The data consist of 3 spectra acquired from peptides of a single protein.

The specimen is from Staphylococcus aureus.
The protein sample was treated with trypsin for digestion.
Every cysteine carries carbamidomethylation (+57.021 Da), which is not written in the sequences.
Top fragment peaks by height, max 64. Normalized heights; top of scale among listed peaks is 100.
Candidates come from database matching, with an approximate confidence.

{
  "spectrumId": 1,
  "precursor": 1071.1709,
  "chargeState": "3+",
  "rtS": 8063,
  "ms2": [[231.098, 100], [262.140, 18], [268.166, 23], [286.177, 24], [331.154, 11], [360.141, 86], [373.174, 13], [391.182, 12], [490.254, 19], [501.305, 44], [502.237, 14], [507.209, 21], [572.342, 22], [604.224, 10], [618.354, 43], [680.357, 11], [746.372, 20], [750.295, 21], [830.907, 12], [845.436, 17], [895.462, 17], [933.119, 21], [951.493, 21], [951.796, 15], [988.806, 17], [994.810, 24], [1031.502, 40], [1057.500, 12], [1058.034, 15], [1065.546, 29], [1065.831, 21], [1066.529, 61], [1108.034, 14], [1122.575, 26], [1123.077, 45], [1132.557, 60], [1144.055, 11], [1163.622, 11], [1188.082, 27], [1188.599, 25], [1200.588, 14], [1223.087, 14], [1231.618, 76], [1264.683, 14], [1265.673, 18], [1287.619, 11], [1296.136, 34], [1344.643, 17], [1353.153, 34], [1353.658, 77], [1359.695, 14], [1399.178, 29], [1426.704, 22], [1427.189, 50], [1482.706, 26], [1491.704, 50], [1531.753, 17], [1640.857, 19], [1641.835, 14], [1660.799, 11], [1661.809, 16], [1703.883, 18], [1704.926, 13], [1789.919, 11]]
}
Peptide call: TEEFNESMINDIKEGDKVTGEVQQVEDK
Match confidence: confident, 99%
Peak identities: 231.098: b2 | 360.141: b3 | 1353.658: y24 2+ iso1 | 1231.618: y11 | 1132.557: y10 | 1123.077: y20 2+ iso1 | 1031.502: y9 | 1296.136: y23 2+ | 1353.153: y24 2+ | 1188.082: y21 2+ | 1482.706: y26-NH3 2+ | 1122.575: y20 2+ | 1426.704: y25 2+ | 951.493: y17 2+ | 750.295: b6 | 507.209: b4 | 746.372: y6 | 490.254: y4 | 262.140: y2 | 1531.753: y14 | 845.436: y7 | 1344.643: y24-NH3 2+ | 1661.809: y15 iso1 | 1223.087: y22-NH3 2+ | 1359.695: y12 | 373.174: y3-H2O | 1057.500: y19-NH3 2+ | 391.182: y3 | 830.907: y15 2+ | 1287.619: y23-NH3 2+ | 1660.799: y15 | 680.357: y12 2+ | 604.224: b5-NH3

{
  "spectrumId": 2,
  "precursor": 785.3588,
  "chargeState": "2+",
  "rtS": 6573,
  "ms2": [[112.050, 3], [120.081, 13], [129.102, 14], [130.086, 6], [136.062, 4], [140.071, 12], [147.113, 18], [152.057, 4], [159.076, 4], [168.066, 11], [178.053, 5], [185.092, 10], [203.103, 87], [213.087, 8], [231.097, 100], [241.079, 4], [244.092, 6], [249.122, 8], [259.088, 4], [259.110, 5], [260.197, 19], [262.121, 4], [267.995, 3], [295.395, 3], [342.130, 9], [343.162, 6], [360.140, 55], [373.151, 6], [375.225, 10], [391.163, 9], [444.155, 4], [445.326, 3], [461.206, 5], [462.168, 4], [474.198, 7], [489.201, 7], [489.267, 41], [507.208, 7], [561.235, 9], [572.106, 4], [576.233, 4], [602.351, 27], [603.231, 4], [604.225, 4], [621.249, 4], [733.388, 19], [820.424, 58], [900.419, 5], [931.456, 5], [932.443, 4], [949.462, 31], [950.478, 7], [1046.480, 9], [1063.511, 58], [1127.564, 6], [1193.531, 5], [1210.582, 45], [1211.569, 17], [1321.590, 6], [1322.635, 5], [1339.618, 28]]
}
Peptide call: TEEFNESMINDIK
Match confidence: confident, 99%
Peak identities: 231.097: b2 | 203.103: a2 | 820.424: y7 | 1063.511: y9 | 360.140: b3 | 1210.582: y10 | 489.267: y4 | 949.462: y8 | 1339.618: y11 | 602.351: y5 | 260.197: y2 | 733.388: y6 | 147.113: y1 | 129.102: y1-H2O | 120.081: immonium F | 375.225: y3 | 342.130: b3-H2O | 391.163: internal EFN | 1046.480: y9-NH3 | 213.087: b2-H2O | 507.208: b4 | 489.201: b4-H2O | 244.092: internal NE | 343.162: internal IND | 130.086: y1-NH3 | 373.151: internal EFN-H2O | 931.456: y8-H2O | 461.206: internal ESMI | 621.249: b5 | 932.443: y8-NH3 | 462.168: internal NESM | 262.121: internal FN | 604.225: b5-NH3

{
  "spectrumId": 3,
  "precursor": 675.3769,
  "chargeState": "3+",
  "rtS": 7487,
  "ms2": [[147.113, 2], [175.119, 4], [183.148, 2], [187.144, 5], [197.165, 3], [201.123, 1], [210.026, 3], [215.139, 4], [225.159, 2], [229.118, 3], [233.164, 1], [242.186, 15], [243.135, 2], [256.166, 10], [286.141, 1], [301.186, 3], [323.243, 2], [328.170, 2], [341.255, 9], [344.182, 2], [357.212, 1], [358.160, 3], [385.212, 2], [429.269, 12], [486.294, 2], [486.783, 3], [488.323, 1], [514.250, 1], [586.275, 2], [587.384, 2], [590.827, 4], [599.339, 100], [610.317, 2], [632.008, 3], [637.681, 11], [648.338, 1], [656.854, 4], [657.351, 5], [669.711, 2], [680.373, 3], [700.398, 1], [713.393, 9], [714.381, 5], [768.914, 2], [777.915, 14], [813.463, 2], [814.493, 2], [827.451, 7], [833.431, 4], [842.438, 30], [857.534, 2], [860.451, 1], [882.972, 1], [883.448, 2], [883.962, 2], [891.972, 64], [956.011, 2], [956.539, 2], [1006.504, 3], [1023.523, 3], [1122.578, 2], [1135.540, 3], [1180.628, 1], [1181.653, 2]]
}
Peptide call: IKVEELDPENNRVILSR
Match confidence: confident, 99%
Peak identities: 599.339: b5 | 891.972: y15 2+ | 842.438: y14 2+ | 242.186: b2 | 777.915: y13 2+ | 429.269: y7 2+ | 637.681: y16 3+ | 713.393: y12 2+ | 341.255: b3 | 827.451: b7 | 657.351: y11 2+ iso1 | 175.119: y1 | 215.139: internal EL-CO | 590.827: y10-NH3 2+ | 656.854: y11 2+ | 833.431: y14-H2O 2+ | 229.118: internal VE | 358.160: internal VEE | 883.448: y15-NH3 2+ | 587.384: y5 | 486.294: y8 2+ | 323.243: b3-H2O | 225.159: b2-NH3 | 956.011: y16 2+ | 768.914: b13 2+ | 857.534: y7 | 243.135: internal EL | 1180.628: y10-NH3 | 201.123: internal LS | 882.972: y15-H2O 2+ | 357.212: internal KVE | 648.338: y11-NH3 2+ | 488.323: y4

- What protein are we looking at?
  Small ribosomal subunit protein bS1 (rpsA, Q99U14).

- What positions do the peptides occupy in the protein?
  TEEFNESMINDIK (2-14), TEEFNESMINDIKEGDKVTGEVQQVEDK (2-29), IKVEELDPENNRVILSR (156-172).

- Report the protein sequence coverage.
  45 of 391 residues, which is 12%.